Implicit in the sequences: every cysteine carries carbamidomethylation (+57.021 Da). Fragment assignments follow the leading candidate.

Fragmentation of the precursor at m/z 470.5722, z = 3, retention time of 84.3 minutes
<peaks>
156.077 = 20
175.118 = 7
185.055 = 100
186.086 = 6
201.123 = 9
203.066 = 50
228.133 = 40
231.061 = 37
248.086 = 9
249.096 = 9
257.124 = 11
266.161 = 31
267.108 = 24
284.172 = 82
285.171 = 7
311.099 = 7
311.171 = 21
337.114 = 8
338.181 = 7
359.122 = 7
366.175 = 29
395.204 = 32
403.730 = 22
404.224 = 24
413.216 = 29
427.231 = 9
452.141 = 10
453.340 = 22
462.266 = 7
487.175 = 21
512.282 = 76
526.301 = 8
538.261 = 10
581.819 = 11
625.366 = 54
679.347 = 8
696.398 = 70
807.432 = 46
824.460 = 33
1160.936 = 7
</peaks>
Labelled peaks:
186.086  internal QG
203.066  a2
228.133  internal VQ
231.061  b2
249.096  internal EH-H2O
257.124  internal QGA
266.161  y2-H2O
267.108  internal EH
284.172  y2
359.122  b3
366.175  internal VEH
395.204  y3-H2O
403.730  y7-H2O²⁺
404.224  y7-NH3²⁺
413.216  y3
462.266  y8²⁺
487.175  b5
512.282  y4
526.301  y10²⁺
581.819  y11-NH3²⁺
625.366  y5
696.398  y6
807.432  y7-NH3
824.460  y7
Likeliest peptide: DDQGAVQAIVEHK (99%)
Formula: C59H96N18O22; Calculated mass: 1408.6947 Da; Precursor error: +0.1 ppm; Explained intensity: 74%; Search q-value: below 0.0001; Protein: Bifunctional protein GlmU (glmU, Q9HT22); Position in protein: 141-153; Taxon: Pseudomonas aeruginosa

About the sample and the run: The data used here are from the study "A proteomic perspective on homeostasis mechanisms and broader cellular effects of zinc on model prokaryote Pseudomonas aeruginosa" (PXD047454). Organism(s): Pseudomonas aeruginosa PAO1. Recorded for this sample: material: cells; medium: M9 minimal medium; time: 16 h (mid-log phase). Proteolytic enzyme: trypsin. Spectra from Q Exactive.